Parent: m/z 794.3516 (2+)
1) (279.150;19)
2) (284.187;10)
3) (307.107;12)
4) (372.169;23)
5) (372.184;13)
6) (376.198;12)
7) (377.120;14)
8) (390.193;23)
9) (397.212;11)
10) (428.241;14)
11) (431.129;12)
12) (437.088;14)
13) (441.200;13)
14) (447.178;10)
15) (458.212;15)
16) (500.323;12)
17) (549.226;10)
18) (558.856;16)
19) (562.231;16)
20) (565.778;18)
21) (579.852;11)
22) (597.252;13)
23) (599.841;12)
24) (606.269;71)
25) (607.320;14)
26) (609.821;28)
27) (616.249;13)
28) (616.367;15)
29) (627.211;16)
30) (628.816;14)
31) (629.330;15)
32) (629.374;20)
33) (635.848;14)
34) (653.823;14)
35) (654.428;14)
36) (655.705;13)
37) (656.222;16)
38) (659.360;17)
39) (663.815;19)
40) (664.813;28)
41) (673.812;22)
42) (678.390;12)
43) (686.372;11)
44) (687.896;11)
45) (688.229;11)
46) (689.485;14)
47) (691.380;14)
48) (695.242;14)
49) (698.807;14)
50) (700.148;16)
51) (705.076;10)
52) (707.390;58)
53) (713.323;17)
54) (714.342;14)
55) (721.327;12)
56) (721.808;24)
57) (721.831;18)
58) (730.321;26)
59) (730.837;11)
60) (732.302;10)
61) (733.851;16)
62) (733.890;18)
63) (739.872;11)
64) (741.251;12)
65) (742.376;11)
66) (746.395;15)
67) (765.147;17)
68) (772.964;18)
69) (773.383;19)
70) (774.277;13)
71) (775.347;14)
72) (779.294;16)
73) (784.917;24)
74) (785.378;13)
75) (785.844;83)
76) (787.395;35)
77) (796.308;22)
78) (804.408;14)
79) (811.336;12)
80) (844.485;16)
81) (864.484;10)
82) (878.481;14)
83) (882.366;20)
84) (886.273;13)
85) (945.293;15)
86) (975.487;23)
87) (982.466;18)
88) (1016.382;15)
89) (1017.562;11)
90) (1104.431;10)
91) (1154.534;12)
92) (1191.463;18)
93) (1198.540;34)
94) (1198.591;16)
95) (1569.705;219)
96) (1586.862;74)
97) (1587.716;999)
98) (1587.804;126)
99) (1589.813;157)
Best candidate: C(cam)TKSEC(cam)DYFLHK, probability 90%
Formula: C68H102N18O22S2
Intensity explained: 42%
Measured neutral mass: 1586.689 Da
Fragment assignments:
ion	m/z
precursor	1587.716
precursor-17^2	785.844
b5	606.269
y5	707.390
y9	1198.540
b3-18	372.169
y10^2	663.815
y7	982.466
b9	1191.463
y11^2	714.342
y6-18	804.408

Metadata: Organism: Arabidopsis thaliana. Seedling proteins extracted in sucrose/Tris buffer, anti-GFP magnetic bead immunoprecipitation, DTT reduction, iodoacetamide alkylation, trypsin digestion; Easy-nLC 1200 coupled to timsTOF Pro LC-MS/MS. Sample details: material: seedlings; time: 10 days; extract: anti-GFP immunoprecipitation. The digesting enzyme was trypsin. Data were collected with CID fragmentation on timsTOF Pro.